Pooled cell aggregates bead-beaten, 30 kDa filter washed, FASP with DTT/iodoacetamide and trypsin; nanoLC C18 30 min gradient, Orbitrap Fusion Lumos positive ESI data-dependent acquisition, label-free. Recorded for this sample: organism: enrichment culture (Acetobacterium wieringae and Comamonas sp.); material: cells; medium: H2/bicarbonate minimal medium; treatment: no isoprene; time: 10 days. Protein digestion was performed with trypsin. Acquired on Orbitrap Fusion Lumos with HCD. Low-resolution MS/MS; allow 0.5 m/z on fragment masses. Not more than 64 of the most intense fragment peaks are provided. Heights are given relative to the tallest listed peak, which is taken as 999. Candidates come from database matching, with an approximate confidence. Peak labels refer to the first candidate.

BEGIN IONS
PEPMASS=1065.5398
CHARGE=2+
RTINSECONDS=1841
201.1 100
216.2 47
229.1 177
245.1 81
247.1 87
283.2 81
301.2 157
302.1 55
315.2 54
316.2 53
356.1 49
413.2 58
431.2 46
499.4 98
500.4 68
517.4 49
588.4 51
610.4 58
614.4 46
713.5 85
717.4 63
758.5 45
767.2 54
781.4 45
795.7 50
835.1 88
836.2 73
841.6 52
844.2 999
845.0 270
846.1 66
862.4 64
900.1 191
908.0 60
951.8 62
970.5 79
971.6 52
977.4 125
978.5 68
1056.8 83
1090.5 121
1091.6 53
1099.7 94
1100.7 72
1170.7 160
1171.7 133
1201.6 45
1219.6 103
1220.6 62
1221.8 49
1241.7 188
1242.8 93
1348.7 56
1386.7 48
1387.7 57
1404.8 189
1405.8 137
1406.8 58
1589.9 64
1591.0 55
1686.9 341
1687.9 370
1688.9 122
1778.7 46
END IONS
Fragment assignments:
y3 +GPK 301.2
y5 +VV 499.4
y6 +D 614.4
y7 +V 713.5
y8 +K 841.6
y9 +E 970.5
y10 +E 1099.7
y11 +A 1170.7
y12 +A 1241.7
y13 +Y 1404.8
y14²⁺ +Q 767.2
y15 +G 1589.9
y15²⁺ 795.7
y16 +P 1686.9
y16²⁺ 844.2
y17²⁺ +Q 908.0
b2 +DL 229.1
b3 +S 316.2
y3-H2O 283.2
y13-H2O 1386.7
y13-NH3 1387.7
y16-H2O²⁺ 835.1
a2 201.1
prec-H2O²⁺ 1056.8
y9 13C 971.6
y10 13C 1100.7
y11 13C 1171.7
y12 13C 1242.8
y13 13C 1405.8
y15 13C 1591.0
y16 13C 1687.9
Best candidate: DLSQPGQYAAEEKVDVVGPK, 0.99
PTMs: none; Molecular formula: C93H148N24O33; Precursor error: +0.5 ppm; Share of listed intensity explained: 63%; Bond coverage: 15 of 19; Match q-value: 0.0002; Precursor neutral mass: 2129.065 Da; Residues whose order the peaks leave open: D1-L2, G18-K20